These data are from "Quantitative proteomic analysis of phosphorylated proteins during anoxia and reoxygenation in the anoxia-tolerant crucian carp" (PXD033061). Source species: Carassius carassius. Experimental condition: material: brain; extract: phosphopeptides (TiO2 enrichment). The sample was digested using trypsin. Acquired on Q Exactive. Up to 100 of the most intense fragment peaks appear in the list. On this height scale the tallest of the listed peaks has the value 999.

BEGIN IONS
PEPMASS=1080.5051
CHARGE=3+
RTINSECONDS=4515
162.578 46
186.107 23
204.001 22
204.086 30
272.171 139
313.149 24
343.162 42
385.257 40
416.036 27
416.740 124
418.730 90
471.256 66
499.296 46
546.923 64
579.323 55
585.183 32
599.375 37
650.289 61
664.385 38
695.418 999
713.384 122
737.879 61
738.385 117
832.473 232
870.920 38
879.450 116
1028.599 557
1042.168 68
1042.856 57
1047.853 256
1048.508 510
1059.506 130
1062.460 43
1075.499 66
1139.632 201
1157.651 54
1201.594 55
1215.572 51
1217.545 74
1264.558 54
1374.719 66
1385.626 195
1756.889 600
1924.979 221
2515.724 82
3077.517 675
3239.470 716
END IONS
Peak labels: 272.171 [y(2) +PR], 385.257 [y(3) +I], 499.296 [y(4) +N], 695.418 [y(6) +PV], 832.473 [y(7) +H], 416.740 [y(7)(2+)], 1028.599 [y(9) +PV], 1157.651 [y(10) +E], 579.323 [y(10)(2+)], 737.879 [y(13)(2+) +TTD], 1756.889 [y(16) +PGQ], 471.256 [b(4)], 713.384 [b(6) +LE], 1217.545 [b(11)], 1139.632 [y(10)-18], 1924.979 [y(18)-98], 650.289 [b(12)-17(2+)], 1385.626 [b(13)-98], 1264.558 [b(23)-17(2+)], 1047.853 [prec-98(3+)], 343.162 [internal IND]
Likeliest peptide: KINDLEGGQM[Oxidation]DVS[Phospho]PGQTTDEPVHPVNIPR
Probability correct: 90%
Competing matches: none found
Mods: oxidation on M10 and phosphorylation on S13; Matched intensity: 57%; Observed mass: 3238.493 Da